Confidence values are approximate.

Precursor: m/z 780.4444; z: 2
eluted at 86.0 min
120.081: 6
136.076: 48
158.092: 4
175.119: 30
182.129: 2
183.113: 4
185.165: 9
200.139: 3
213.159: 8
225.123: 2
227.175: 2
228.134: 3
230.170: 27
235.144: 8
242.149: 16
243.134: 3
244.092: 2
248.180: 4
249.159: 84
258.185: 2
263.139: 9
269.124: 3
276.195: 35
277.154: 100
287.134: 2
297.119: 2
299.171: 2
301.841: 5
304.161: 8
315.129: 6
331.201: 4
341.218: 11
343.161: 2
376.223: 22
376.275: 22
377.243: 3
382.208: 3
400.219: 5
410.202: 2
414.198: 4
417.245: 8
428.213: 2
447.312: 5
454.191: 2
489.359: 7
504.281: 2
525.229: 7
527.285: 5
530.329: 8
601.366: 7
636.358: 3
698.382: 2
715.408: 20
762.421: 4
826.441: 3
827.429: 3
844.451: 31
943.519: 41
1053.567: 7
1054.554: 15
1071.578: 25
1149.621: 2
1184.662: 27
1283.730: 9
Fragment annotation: 136.076 is imm Y, 158.092 is y1-NH3, 175.119 is y1, 185.165 is int(VL-CO), 200.139 is int(QV-CO), 213.159 is int(VL), 225.123 is int(LE-H2O), 227.175 is int(LL), 228.134 is int(QV), 235.144 is int(YV-CO), 242.149 is int(LQ), 243.134 is int(LE), 244.092 is int(EN), 249.159 is a2, 263.139 is int(YV), 277.154 is b2, 287.134 is y2-NH3, 297.119 is int(ENA-H2O), 299.171 is int(NAL), 304.161 is y2, 315.129 is int(ENA), 341.218 is int(VLQ), 343.161 is int(VEN), 376.223 is b3, 400.219 is y3-NH3, 414.198 is int(VENA), 417.245 is y3, 428.213 is int(ENAL), 504.281 is int(YVLQ), 527.285 is y9-H2O^2+, 530.329 is y4, 601.366 is y5, 698.382 is y6-NH3, 715.408 is y6, 826.441 is y7-H2O, 827.429 is y7-NH3, 844.451 is y7, 943.519 is y8, 1053.567 is y9-H2O, 1054.554 is y9-NH3, 1071.578 is y9, 1184.662 is y10, 1283.730 is y11
Assignment: LYVLQVENALLER, secure
PTMs: none; Formula: C71H118N18O21; Precursor mass error: +1.5 ppm; Bonds covered: 11 of 12; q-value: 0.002; Protein: Hemocyanin type 2 (A0A7R6MNQ8); Position in protein: 1300-1312

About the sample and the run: Sample species: Haliotis discus hannai. The sample: run type: fraction series; material: cerebral ganglion; time of day: 00:00 (group D) and 12:00 (group L) mixed in TMT set. Enzyme used for proteolysis: trypsin. These are HCD spectra acquired on LTQ FT.